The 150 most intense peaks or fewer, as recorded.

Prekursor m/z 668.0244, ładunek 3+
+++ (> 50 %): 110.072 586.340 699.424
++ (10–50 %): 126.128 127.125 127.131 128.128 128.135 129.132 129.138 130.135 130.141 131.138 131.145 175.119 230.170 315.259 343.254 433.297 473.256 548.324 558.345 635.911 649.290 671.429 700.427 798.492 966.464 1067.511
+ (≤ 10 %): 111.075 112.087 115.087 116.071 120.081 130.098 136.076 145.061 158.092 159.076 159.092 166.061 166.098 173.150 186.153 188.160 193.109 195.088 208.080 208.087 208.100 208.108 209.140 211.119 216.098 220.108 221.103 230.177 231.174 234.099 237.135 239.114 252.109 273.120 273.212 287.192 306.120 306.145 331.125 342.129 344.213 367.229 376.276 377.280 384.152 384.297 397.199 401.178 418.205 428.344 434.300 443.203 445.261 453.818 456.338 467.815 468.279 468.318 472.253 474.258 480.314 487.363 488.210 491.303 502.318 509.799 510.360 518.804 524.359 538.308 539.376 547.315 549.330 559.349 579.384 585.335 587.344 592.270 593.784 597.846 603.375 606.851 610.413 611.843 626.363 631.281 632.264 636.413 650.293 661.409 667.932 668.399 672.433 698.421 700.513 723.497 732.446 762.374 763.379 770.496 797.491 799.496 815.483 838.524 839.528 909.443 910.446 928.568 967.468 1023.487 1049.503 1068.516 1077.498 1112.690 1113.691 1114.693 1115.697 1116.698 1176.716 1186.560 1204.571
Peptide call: [+229.1629]-GGELLVHTGFLGSSQDR
Conf.: confident
Formula: C84[13C]4H141N24[15N]O28; Theoretical neutral mass: 2001.0482 Da; Matched intensity: 76%; Protein match: Type-1 angiotensin II receptor-associated protein (AGTRAP, Q6RW13); Residues: 114-130; Protein's organism: Homo sapiens
Matched peaks:
110.072	immonium H
111.075	immonium H iso1
112.087	immonium R-NH3
120.081	immonium F
126.128	reporter ion
127.125	reporter ion
127.131	reporter ion
128.128	reporter ion
128.135	reporter ion
129.132	reporter ion
129.138	reporter ion
130.135	reporter ion
130.141	reporter ion
131.138	reporter ion
131.145	reporter ion
145.061	GS internal
158.092	y1-NH3
159.076	TG internal
175.119	y1
209.140	VH-CO internal
211.119	HT-CO internal
216.098	SQ internal
221.103	HT-H2O internal
230.170	whole tag
231.174	whole tag iso1
237.135	VH internal
239.114	HT internal
273.120	y2-NH3
287.192	b1
306.145	TGF internal
331.125	SQD internal
344.213	b2
401.178	y3-NH3
418.205	y3
443.203	HTGF internal
445.261	a3
468.279	b7++
473.256	b3
474.258	b3 iso1
488.210	y4-NH3
509.799	b8-H2O++
518.804	b8++
538.308	b9-H2O++
547.315	b9++
558.345	a4
559.349	a4 iso1
586.340	b4
587.344	b4 iso1
592.270	y5
593.784	y11-H2O++
611.843	b10-H2O++
631.281	y6-H2O
632.264	y6-NH3
649.290	y6
650.293	y6 iso1
671.429	a5
672.433	a5 iso1
699.424	b5
700.427	b5 iso1
762.374	y7
763.379	y7 iso1
770.496	a6
798.492	b6
799.496	b6 iso1
909.443	y8
910.446	y8 iso1
966.464	y9
967.468	y9 iso1
1049.503	y10-H2O
1067.511	y10
1068.516	y10 iso1
1186.560	y11-H2O
1204.571	y11

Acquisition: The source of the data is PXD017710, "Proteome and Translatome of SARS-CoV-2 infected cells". The sample was taken from Homo sapiens. Sample details: run type: fraction series; material: cells; fraction: 7. Digested with trypsin. Acquisition details: instrument Q Exactive HF, fragmentation HCD.